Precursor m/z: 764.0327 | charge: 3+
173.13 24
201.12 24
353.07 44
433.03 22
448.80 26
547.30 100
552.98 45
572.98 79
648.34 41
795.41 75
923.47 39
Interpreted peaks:
* 547.30 = y4
* 648.34 = y5
* 795.41 = y6
* 923.47 = y8
Best match: GLDYNFSDEVGGLGAFTPFQR
ID confidence: uncertain, 60%
Observed mass: 2289.076 Da

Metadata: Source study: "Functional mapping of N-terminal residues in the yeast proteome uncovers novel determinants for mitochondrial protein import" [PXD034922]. Derived from Saccharomyces cerevisiae. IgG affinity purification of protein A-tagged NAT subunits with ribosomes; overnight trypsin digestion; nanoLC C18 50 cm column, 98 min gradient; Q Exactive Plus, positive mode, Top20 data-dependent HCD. Conditions of this sample: strain: BY4741; material: cells; genotype: ARD1-protein A tagged; treatment: bait Ard1p (NatA); extract: IgG affinity purification of translating ribosomes (sel-TRAP). The proteins were cleaved with trypsin. Fragmentation used: HCD.